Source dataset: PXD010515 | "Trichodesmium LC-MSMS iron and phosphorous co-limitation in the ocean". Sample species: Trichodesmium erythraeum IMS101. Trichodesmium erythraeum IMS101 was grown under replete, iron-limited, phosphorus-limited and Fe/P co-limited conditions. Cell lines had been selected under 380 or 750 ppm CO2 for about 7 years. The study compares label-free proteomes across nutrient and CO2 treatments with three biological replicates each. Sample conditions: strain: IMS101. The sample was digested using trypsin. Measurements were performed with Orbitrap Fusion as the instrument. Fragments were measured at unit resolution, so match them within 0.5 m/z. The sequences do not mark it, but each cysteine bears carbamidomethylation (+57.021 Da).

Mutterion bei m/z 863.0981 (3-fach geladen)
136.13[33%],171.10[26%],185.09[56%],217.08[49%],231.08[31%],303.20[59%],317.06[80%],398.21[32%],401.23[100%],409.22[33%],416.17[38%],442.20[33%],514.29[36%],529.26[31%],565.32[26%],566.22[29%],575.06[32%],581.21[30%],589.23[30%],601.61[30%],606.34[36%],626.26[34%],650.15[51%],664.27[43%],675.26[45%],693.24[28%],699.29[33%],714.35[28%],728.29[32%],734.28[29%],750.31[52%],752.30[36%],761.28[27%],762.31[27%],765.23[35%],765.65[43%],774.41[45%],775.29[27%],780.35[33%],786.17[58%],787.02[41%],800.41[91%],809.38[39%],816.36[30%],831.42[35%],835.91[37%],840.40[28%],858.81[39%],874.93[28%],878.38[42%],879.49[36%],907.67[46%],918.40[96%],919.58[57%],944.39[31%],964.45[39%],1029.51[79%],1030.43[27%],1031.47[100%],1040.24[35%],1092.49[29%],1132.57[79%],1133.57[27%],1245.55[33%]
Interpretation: MLSTQVLVGGEESGGIGYGTHIPER
Confidence: 90%
Precursor mass error: -0.9 ppm | Share of listed intensity explained: 25% | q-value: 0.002 | Protein: phosphoglucomutase (alpha-D-glucose-1,6-bisphosphate-dependent) (Tery_0970, Q117H1) | Organism: Trichodesmium erythraeum | Observed mass: 2586.272 Da
Peak labels: {"y(3)": 401.23, "y(4)": 514.29, "y(6)": 752.30, "y(7)": 809.38, "y(9)": 1029.51, "y(17) 2+": 858.81, "y(19) 2+": 964.45, "b(16) 2+": 780.35, "b(19) 2+": 918.40, "y(6)-H2O": 734.28, "b(15)-H2O 2+": 714.35, "a(2)": 217.08, "immonium Y": 136.13, "y(9) isotope": 1030.43}